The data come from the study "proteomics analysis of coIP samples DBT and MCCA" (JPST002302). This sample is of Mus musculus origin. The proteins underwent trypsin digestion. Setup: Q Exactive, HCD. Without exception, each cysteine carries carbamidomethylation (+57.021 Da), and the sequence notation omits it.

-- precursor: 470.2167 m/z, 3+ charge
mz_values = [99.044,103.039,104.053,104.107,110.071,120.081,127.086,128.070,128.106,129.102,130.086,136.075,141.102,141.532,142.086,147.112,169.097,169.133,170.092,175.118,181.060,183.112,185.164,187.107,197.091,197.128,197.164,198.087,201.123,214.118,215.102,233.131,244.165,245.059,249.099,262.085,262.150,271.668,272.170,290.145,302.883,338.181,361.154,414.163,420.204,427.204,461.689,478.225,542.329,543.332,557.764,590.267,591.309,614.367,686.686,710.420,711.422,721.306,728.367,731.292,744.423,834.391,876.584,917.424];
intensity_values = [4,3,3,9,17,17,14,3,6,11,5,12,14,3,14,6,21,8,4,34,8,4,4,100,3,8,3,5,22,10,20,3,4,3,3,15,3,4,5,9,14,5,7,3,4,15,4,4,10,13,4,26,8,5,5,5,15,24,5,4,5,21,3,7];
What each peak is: imm M = 104.053 | imm H = 110.071 | imm Y = 136.075 | y1 = 175.118 | a2 = 187.107 | b2-H2O = 197.091 | int VN = 214.118 | b2 = 215.102 | int NM(ox) = 262.085 | y2 = 290.145 | y5 2+ = 361.154 | y3 = 427.204 | y4 = 590.267 | y5 = 721.306 | y6 = 834.391 | y7-CH4SO = 917.424
Putative peptide: DVVNM(ox)LMYHDR (prob. 99%)
PTMs: oxidation on M5 | Theoretical neutral mass: 1407.6275 Da | Mass error: +0.5 ppm | Explained intensity: 49% | Bond coverage: 7 of 10 | Source protein: Glycogen phosphorylase, brain form (Pygb, Q8CI94) | Organism: Mus musculus | Neutral mass: 1407.628 Da | Residues whose order the peaks leave open: D1-V2, V3-M5